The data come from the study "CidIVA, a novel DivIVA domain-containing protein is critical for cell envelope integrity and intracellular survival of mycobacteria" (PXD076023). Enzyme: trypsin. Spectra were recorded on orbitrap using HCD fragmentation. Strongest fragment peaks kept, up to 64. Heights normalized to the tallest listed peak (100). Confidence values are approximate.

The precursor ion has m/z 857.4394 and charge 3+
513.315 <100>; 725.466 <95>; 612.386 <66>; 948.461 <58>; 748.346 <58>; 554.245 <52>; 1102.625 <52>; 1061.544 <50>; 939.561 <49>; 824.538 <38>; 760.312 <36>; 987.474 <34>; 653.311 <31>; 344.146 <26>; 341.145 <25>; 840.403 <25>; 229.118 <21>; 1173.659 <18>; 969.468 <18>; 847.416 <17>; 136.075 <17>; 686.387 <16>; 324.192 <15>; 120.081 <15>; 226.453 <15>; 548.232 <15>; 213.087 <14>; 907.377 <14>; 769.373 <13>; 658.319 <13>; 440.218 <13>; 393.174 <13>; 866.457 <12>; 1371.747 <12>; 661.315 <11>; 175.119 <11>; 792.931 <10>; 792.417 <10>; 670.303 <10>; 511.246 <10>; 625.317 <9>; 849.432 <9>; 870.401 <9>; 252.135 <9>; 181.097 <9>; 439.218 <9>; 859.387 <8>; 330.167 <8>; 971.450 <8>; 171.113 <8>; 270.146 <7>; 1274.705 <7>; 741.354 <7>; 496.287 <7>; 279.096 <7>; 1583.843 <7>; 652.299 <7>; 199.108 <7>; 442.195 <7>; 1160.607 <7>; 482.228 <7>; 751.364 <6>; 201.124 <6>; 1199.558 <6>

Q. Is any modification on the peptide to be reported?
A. Negative.

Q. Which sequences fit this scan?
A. {"VETPAGDVAFPDPTAYDVIVPLGAR": "99%"}

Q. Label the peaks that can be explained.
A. {"513.315": "y5+", "725.466": "y7+", "612.386": "y6+", "1102.625": "y10+", "939.561": "y9+", "824.538": "y8+", "987.474": "b10+", "341.145": "internal PAGD", "840.403": "b9+", "229.118": "b2+", "1173.659": "y11+", "969.468": "b10-H2O+", "136.075": "imm Y", "686.387": "y13++", "120.081": "imm F", "548.232": "internal PTAYD", "213.087": "internal PD", "769.373": "b8+", "1371.747": "y13+", "175.119": "y1+", "792.417": "y15++", "670.303": "b7+", "252.135": "internal TPA-H2O", "181.097": "internal TP-H2O", "330.167": "b3+", "171.113": "internal VA", "270.146": "internal TPA", "1274.705": "y12+", "496.287": "y5-NH3+", "279.096": "internal YD", "1583.843": "y15+", "652.299": "b7-H2O+", "199.108": "internal TP", "482.228": "internal PDPTA", "751.364": "b8-H2O+", "201.124": "a2+", "1199.558": "b12+"}

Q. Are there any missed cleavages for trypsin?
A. Count: 0.

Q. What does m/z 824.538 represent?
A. m/z 824.538 is assigned as y8+, that is, the last 8 residues (VIVPLGAR), charge 1+.

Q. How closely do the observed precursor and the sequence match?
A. Calc. m/z 857.4427, error -3.9 ppm.